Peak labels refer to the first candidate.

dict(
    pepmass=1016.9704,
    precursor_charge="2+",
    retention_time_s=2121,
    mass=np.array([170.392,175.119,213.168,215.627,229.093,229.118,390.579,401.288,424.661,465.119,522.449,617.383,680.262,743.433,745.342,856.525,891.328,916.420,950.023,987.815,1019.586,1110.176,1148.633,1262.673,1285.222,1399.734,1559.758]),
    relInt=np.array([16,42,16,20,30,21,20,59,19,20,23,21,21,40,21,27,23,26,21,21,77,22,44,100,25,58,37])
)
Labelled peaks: y1 +R at 175.119, y3 +IL at 401.288, y6 +LND at 743.433, y7 +L at 856.525, y8 +Y at 1019.586, y9 +E at 1148.633, y10 +N at 1262.673, y11 +H at 1399.734, y12 +C(+57.02) at 1559.758, DI internal at 229.118
Putative peptide: GQQC(+57.02)C(+57.02)HNEYLLNDILR (99%)
Modified residues: carbamidomethylation on C4 and carbamidomethylation on C5
Elemental formula: C84H133N27O28S2
Monoisotopic mass: 2031.9255 Da
Matched intensity: 58%
Protein match: Candidate beta-glycosidase Glycoside hydrolase family 3 (Fjoh_3389, A5FEH0)
Position in protein: 239-254
Observed mass: 2031.926 Da
Order not shown by the fragments: G1-C4, L11-D13

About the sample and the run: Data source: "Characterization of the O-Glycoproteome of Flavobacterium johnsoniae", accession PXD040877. The sample analysed here came from Flavobacterium johnsoniae UW101. Sample conditions: strain: UW101; extract: SDS-PAGE gel bands, trypsin digest. The peptides come from proteins digested with trypsin. For these measurements the instrument was Orbitrap Fusion Lumos.